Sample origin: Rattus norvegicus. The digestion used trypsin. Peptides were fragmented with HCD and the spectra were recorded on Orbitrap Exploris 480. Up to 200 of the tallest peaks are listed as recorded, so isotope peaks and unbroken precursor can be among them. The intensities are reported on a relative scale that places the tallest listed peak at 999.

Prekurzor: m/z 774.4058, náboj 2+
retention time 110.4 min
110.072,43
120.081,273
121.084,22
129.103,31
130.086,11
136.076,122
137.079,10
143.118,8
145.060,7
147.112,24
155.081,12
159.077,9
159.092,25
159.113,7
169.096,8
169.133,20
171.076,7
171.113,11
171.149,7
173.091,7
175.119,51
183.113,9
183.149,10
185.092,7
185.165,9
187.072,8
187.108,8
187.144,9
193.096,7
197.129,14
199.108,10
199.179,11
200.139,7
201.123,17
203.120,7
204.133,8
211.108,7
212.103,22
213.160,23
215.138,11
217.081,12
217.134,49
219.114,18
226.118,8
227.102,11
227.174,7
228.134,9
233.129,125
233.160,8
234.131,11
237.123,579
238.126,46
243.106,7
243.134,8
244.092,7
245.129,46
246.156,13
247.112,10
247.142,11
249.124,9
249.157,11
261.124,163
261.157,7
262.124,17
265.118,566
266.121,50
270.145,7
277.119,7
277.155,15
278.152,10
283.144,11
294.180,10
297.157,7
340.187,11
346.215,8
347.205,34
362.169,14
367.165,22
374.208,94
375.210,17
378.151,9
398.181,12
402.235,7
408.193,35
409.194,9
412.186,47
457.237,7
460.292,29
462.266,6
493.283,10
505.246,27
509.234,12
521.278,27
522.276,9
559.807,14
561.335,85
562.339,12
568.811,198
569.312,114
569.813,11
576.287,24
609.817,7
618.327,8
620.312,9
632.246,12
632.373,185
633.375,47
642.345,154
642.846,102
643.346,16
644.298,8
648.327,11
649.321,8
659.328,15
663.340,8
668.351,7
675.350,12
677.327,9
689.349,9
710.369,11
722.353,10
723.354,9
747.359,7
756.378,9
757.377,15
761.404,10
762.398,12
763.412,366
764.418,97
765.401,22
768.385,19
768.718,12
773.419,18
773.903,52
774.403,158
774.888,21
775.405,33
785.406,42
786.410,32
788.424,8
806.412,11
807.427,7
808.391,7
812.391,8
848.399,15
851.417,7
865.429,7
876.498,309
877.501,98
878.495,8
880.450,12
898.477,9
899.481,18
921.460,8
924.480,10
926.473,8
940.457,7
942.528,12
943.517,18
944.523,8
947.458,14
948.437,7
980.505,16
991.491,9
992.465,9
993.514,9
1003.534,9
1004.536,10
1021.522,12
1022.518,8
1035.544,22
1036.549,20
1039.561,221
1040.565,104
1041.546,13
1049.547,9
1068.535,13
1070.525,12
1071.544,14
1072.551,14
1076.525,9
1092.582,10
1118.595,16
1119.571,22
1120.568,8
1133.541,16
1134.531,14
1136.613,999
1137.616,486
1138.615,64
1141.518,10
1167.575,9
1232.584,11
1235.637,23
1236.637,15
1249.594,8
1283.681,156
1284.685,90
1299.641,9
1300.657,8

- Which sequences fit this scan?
  - TYFPYLMATLTAR	99%

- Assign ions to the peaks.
  120.081 = immonium F, 121.084 = immonium F M+1, 136.076 = immonium Y, 137.079 = immonium Y M+1, 155.081 = internal AT-H2O, 173.091 = internal AT, 175.119 = y1, 187.144 = internal TL-CO, 197.129 = internal TL-H2O, 215.138 = internal TL, 217.134 = internal FP-CO, 233.129 = internal PY-CO, 234.131 = internal PY-CO M+1, 237.123 = a2, 238.126 = a2 M+1, 245.129 = internal FP, 246.156 = y2, 261.124 = internal PY, 265.118 = b2, 266.121 = b2 M+1, 277.155 = internal YL, 347.205 = y3, 374.208 = internal PYL, 375.210 = internal PYL M+1, 408.193 = internal YFP, 409.194 = internal YFP M+1, 412.186 = b3, 460.292 = y4, 505.246 = internal PYLM, 509.234 = b4, 521.278 = internal FPYL, 559.807 = y10-H2O++, 561.335 = y5, 562.339 = y5 M+1, 568.811 = y10++, 569.312 = y10++ M+1, 569.813 = y10++ M+2, 576.287 = internal PYLMA, 632.373 = y6, 633.375 = y6 M+1, 642.345 = y11++, 642.846 = y11++ M+1, 643.346 = y11++ M+2, 763.412 = y7, 764.418 = y7 M+1, 765.401 = precursor-H2O++, 774.403 = precursor++, 876.498 = y8, 877.501 = y8 M+1, 1039.561 = y9, 1040.565 = y9 M+1, 1118.595 = y10-H2O, 1136.613 = y10, 1137.616 = y10 M+1, 1138.615 = y10 M+2, 1283.681 = y11, 1284.685 = y11 M+1

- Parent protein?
  Thiol S-methyltransferase TMT1B (Tmt1b, Q562C4), residues 34 to 46.

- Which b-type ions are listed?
  b2, b3 and b4.